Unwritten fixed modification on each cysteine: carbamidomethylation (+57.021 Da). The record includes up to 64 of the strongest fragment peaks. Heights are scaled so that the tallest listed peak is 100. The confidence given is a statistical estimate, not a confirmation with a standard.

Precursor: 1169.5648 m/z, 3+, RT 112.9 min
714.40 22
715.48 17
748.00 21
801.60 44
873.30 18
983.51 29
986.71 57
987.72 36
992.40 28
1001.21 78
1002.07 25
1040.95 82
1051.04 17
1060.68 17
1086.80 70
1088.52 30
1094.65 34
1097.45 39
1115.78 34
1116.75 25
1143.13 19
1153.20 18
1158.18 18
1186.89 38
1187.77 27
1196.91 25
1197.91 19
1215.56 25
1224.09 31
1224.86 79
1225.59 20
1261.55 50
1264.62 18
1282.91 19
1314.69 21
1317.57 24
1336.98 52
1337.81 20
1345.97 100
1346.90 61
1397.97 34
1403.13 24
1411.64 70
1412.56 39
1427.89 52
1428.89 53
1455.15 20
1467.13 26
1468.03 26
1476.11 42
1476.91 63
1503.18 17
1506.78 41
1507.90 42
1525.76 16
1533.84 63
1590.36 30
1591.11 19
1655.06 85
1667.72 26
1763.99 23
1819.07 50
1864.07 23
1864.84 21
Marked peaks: {"y7": 801.60, "y9 +GQ": 986.71, "y10 +E": 1115.78, "y11 +A": 1186.89, "y12 +Q": 1314.69, "y13 +L": 1427.89, "y17": 1864.07, "y18++ +H": 1001.21, "y22++": 1224.09, "y24++ +AD": 1317.57, "y25++ +G": 1345.97, "y26++ +M": 1411.64, "y27++ +E": 1476.11, "b10": 1060.68, "b14": 1506.78, "b19++": 1040.95, "b20++ +L": 1097.45, "b22++ +QA": 1196.91, "b23++ +E": 1261.55, "y6 or y13++": 714.40, "b16++ or y16-H2O++": 873.30, "b12 or y25-H2O++": 1336.98, "y9 isotope": 987.72, "y10 isotope": 1116.75, "y11 isotope": 1187.77, "y13 isotope": 1428.89, "b14 isotope": 1507.90}
Possible identities:
1. AKELDEMGADYIAVHTGYDLQAEGQSPLESLR: 99%
Elemental formula: C151H236N40O54S | Explained intensity: 49% | Cleavages seen: 13 of 31 | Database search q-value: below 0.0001 | Protein match: 3-hexulose-6-phosphate synthase (SAV0570, Q99W39) | Residues: 120-151 | Protein's organism: Staphylococcus aureus | Neutral mass: 3505.673 Da | Residues the ladder does not order: A1-D5, A9-D10, Y11-V14, T16-D19, G24-Q25, S26-R32

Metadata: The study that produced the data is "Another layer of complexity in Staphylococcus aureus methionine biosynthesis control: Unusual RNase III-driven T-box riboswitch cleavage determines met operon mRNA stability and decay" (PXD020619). Derived from Staphylococcus aureus subsp. aureus str. Newman. Conditions of this sample: strain: Newman; material: cells; medium: chemically defined medium without methionine; treatment: methionine addition after methionine deprivation; dose: 10 mM methionine; time: 240 min after methionine addition; method: Orbitrap Elite, label-free. Digested with trypsin. Peptide fragmentation: CID. Fragment m/z values are accurate only to about 0.5.